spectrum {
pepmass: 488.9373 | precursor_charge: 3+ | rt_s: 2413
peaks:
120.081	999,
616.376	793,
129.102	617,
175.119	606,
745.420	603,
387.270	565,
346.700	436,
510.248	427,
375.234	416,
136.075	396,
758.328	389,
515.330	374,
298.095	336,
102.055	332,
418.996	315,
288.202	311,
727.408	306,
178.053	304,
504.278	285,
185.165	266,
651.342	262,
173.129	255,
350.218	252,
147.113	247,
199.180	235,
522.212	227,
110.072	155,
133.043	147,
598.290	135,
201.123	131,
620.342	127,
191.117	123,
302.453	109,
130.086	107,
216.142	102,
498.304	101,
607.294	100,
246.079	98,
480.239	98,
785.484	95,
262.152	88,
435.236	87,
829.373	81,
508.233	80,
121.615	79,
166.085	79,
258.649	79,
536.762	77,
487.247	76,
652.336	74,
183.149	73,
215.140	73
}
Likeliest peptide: LVHC[+57.0215]PIETQVLR (almost certain)
Modified residues: carbamidomethylation on C4
Formula: C64H109N19O18S
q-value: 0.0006
Protein: Retinoic acid receptor responder protein 2 (RARRES2, Q99969)
Taxon: Homo sapiens
Residues whose order the peaks leave open: L1-H3, P5-I6
Ions assigned:
  175.119 y1
  288.202 y2
  387.270 y3
  515.330 y4
  616.376 y5
  745.420 y6
  350.218 b3
  510.248 b4
  498.304 y4-NH3
  727.408 y6-H2O
  185.165 a2
  508.233 int(HC[+57.0215]PI)
  102.055 imm E
  110.072 imm H
  133.043 imm C(cam)

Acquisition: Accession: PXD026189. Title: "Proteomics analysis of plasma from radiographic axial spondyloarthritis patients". Sampled organism(s): Homo sapiens. Plasma proteomics of biologic-naive axial spondyloarthritis patients before and during treatment with the TNF inhibitor adalimumab, sampled at baseline, day 3-5, week 2 and week 14. Patients were classified as responders or non-responders by ASAS20 at week 14 to find markers of treatment effect and response. Experimental condition: material: depleted plasma; treatment: adalimumab; clinical group: axial spondyloarthritis, responder. Digested with trypsin. Measured on Q Exactive HF.